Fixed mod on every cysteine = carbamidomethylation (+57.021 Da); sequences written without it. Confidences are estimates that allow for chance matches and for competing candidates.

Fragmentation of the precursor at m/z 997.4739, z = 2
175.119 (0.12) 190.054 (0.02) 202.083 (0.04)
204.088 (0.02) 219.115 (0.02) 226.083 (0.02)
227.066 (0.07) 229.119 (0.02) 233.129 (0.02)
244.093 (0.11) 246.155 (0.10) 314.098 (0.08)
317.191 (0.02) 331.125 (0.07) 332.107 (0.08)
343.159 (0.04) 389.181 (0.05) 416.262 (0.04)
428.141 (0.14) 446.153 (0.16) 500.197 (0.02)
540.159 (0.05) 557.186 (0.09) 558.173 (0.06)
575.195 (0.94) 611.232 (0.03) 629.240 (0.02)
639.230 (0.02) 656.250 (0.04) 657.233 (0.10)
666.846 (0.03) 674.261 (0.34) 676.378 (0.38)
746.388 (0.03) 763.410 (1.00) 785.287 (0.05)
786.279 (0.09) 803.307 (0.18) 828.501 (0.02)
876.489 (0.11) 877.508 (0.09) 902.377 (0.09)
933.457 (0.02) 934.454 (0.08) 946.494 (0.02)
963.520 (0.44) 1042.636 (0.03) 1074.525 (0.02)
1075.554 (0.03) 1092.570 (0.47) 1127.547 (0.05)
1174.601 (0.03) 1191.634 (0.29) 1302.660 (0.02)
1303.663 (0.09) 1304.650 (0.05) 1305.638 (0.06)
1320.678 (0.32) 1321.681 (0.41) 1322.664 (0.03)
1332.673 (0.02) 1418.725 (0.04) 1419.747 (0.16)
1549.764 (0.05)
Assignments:
175.119  y1
202.083  internal-SN
226.083  internal-NE-H2O
227.066  b2-H2O
229.119  internal-EV
244.093  internal-NE
246.155  y2
314.098  b3-H2O
331.125  internal-SNE
332.107  b3
343.159  internal-NEV
416.262  y4
428.141  b4-H2O
446.153  b4
557.186  b5-H2O
558.173  b5-NH3
575.195  b5
656.250  b6-H2O
657.233  b6-NH3
674.261  b6
676.378  y6
746.388  y7-NH3
763.410  y7
785.287  b7-H2O
786.279  b7-NH3
803.307  b7
876.489  y8
902.377  b8
946.494  y9-NH3
963.520  y9
1092.570  y10
1174.601  y11-NH3
1191.634  y11
1302.660  y12-H2O
1303.663  y12-NH3
1320.678  y12
1321.681  y12 isotope
1419.747  y13
Proposed peptide: [+42.0106]-SDSNEVEVESISPYGLAR
Conf.: 99%
Elemental formula: C84H132N22O34
Precursor mass error: +2.8 ppm
Bond coverage: 13 of 17
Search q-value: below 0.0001

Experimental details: Sampled organism(s): Sordaria macrospora. The sample: strain: R19027 (wild type); genotype: wild type; genome: PRJNA391581; material: mycelium; time: 7 days; medium: BMM liquid medium; method: trypsin digestion, pH 8. Cleaved with trypsin.